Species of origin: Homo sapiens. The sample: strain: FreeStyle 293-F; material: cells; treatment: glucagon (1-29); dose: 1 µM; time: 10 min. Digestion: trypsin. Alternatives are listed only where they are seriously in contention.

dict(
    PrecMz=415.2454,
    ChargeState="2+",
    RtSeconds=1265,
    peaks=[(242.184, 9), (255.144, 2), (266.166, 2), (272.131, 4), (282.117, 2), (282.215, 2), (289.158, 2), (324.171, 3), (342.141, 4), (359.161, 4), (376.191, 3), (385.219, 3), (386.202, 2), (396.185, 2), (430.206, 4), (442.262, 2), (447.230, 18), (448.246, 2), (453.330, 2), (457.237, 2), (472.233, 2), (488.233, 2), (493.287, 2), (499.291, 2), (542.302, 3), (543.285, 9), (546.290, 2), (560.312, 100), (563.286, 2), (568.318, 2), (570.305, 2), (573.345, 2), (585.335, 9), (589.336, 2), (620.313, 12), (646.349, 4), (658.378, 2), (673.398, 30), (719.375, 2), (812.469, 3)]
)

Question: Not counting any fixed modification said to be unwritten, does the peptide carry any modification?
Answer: Yes, it is modified: carbamidomethylation on the N-terminus.

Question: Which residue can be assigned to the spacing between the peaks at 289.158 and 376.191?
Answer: For a gap of 87.033, the match is serine (S), with residue mass 87.032.

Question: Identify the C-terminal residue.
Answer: R (arginine).

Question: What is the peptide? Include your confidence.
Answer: [Carbamidomethyl]-VILASNR (0.90)

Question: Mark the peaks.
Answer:
mz,ion
242.18,a2
272.13,y2-NH3
289.16,y2
359.16,y3-NH3
376.19,y3
386.20,internal-LASN
430.21,y4-NH3
447.23,y4
542.30,y5-H2O
543.29,y5-NH3
560.31,y5
673.40,y6

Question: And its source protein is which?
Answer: Protein transport protein Sec61 subunit alpha isoform 2 (SEC61A2, Q9H9S3), residues 67 to 73; number of other genes with the same peptide: 1.

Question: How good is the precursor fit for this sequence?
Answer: With a calculated m/z of 415.2482, the error comes to -6.6 ppm.